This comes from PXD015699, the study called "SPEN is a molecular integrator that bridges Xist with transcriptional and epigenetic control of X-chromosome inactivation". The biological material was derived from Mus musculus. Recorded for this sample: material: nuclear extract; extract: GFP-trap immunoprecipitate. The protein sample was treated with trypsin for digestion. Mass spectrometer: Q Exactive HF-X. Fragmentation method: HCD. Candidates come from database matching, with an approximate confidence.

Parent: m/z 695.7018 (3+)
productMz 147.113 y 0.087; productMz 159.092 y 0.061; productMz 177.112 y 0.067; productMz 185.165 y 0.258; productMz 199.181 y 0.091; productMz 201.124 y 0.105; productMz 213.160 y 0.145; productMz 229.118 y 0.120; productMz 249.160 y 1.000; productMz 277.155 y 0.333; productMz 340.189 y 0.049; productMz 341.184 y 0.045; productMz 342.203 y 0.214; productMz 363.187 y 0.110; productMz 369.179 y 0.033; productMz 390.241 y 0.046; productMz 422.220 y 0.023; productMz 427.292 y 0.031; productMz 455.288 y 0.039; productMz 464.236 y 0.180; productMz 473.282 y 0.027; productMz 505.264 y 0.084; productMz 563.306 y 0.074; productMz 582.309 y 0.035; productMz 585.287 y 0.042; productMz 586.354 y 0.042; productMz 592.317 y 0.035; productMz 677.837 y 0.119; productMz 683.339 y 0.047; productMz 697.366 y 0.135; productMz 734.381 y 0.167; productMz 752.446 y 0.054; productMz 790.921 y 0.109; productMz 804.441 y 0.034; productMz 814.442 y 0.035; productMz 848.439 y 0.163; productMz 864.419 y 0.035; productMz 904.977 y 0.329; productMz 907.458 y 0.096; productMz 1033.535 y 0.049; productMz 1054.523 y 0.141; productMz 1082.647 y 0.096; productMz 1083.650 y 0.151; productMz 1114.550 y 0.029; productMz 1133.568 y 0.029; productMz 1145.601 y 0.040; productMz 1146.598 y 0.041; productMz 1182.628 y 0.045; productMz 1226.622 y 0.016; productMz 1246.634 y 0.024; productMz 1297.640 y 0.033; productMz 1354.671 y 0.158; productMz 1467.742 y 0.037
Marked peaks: 147.11 (y_1), 185.17 (int. LV-CO), 201.12 (int. VT), 213.16 (int. LV), 229.12 (int. LD), 249.16 (a_2), 277.16 (b_2), 342.20 (int. ILD), 363.19 (y_3), 390.24 (b_3), 455.29 (int. ILDI), 464.24 (y_4), 505.26 (b_4), 563.31 (y_5), 677.84 (y_12²⁺), 734.38 (y_13²⁺), 790.92 (y_14²⁺), 804.44 (y_7), 848.44 (y_15²⁺), 904.98 (y_16²⁺), 907.46 (y_8), 1054.52 (y_9), 1182.63 (y_10), 1297.64 (y_11), 1354.67 (y_12), 1467.74 (y_13)
Putative peptide: YILDIIGDKFCQLVTSEK
Confidence: 99%
Modifications: none
Elemental formula: C95H153N21O29S
Matched intensity: 76%
Backbone bonds with an ion: 14 of 17
Source protein: Probable JmjC domain-containing histone demethylation protein 2C (Jmjd1c, Q69ZK6)
Protein positions: 1615-1632
Organism: Mus musculus
Precursor neutral mass: 2084.084 Da
Stretches of unproven order: Y1-I2, Q12-L13, S16-E17